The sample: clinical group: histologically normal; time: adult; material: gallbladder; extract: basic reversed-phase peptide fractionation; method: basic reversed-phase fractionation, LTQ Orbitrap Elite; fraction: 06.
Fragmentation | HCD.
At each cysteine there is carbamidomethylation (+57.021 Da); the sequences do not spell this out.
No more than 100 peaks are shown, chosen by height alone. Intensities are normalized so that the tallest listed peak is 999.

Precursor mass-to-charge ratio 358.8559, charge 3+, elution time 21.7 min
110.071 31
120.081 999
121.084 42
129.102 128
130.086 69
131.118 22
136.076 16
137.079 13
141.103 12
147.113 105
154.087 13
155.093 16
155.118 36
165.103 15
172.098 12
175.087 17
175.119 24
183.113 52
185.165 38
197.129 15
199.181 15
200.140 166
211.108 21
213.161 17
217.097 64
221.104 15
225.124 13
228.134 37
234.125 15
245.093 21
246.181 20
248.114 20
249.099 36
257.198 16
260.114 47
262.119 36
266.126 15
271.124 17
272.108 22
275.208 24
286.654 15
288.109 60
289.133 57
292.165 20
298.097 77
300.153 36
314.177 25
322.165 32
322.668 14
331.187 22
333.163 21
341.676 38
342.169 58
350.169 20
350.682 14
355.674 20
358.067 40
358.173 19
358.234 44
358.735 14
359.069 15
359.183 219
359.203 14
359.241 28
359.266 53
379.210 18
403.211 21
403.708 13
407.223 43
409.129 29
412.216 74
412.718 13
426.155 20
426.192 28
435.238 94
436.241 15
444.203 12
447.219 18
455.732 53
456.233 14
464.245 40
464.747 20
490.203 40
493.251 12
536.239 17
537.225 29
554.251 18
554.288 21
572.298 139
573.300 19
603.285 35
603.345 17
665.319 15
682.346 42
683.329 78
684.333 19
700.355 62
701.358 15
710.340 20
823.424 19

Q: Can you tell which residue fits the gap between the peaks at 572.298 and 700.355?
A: The distance between the peaks is 128.057, which fits the residue mass of glutamine (Q), 128.059.

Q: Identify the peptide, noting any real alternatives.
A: FNIQHCKK (99%)

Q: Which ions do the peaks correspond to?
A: {"147.113": "y1", "275.208": "y2", "435.238": "y3", "572.298": "y4", "286.654": "y4^2+", "700.355": "y5", "350.682": "y5^2+", "407.223": "y6^2+", "464.245": "y7^2+", "262.119": "b2", "129.102": "y1-18", "130.086": "y1-17", "257.198": "y2-18", "554.288": "y4-18", "683.329": "y5-17", "342.169": "y5-17^2+", "455.732": "y7-17^2+", "245.093": "b2-17", "234.125": "a2", "200.140": "internal-NI-28", "228.134": "internal-NI", "266.126": "internal-QH", "289.133": "internal-CK", "298.097": "internal-HC", "379.210": "internal-IQH", "426.155": "internal-QHC", "426.192": "internal-HCK", "493.251": "internal-NIQH", "554.251": "internal-QHCK", "110.071": "Imm-H", "120.081": "Imm-F", "121.084": "Imm-F M+1", "436.241": "y3 M+1", "456.233": "y7-17^2+ M+1", "464.747": "y7^2+ M+1", "573.300": "y4 M+1", "684.333": "y5-17 M+1", "701.358": "y5 M+1"}

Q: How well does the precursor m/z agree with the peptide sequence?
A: The calculated m/z equals 358.8553; accordingly, the error equals +1.7 ppm.

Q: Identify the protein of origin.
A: Alpha-1-antitrypsin (SERPINA1, P01009), residues 251 to 258.

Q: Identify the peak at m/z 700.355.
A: The peak at m/z 700.355 is the ion y5, which here means the last 5 residues (QHCKK), charge 1+.

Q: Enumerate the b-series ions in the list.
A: b2.